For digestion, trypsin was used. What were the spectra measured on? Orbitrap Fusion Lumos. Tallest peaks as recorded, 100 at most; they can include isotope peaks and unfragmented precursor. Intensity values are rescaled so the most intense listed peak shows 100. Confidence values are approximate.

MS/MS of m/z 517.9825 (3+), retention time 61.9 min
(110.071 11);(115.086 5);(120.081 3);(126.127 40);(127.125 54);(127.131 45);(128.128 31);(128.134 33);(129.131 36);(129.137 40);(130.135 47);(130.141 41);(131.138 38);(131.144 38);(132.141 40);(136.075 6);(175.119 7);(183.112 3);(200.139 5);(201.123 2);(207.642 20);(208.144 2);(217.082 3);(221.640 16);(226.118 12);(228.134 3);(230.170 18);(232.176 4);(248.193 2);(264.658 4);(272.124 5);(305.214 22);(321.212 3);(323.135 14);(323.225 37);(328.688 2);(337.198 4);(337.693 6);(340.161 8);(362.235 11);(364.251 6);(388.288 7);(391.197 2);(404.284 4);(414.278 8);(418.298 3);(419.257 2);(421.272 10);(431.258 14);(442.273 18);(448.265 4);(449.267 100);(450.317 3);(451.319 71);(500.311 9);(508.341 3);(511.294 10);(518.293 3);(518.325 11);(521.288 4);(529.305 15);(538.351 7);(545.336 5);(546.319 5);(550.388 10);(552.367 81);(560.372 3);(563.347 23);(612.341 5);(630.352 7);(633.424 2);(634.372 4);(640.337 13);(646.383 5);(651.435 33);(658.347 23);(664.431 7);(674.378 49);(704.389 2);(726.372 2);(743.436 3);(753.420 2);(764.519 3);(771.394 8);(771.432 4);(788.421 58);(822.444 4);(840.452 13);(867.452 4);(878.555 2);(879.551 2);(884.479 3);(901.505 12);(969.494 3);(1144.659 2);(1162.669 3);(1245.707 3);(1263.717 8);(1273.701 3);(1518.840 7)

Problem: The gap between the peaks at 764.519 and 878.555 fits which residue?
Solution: The residue mass of asparagine (N) is 114.043, which matches the gap of 114.036.

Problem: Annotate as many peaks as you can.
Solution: 451.319 (y1 +K[+304.2071]), 552.367 (y2 +T), 651.435 (y3 +V), 764.519 (y4 +L), 878.555 (y5 +N), 362.235 (b1 +[+304.2071]-G), 449.267 (b2 +S), 546.319 (b3 +P), 674.378 (b4 +Q), 788.421 (b5 +N), 901.505 (b6 +L), 633.424 (y3-H2O), 431.258 (b2-H2O), 771.394 (b5-NH3), 884.479 (b6-NH3), 421.272 (a2), 646.383 (a4), 183.112 (internal-VT-H2O), 200.139 (internal-NL-CO), 201.123 (internal-VT), 226.118 (internal-PQ), 228.134 (internal-NL), 340.161 (internal-PQN), 305.214 (tag ion), 126.127 (tag reporter), 127.125 (tag reporter), 127.131 (tag reporter), 128.128 (tag reporter), 128.134 (tag reporter), 129.131 (tag reporter), 129.137 (tag reporter), 130.135 (tag reporter), 130.141 (tag reporter), 131.138 (tag reporter), 131.144 (tag reporter), 132.141 (tag reporter)

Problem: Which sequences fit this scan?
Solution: {"[+304.2071]-GSPQNLVTK[+304.2071]": "very strong"}

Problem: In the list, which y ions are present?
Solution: y1, y2, y3, y4 and y5.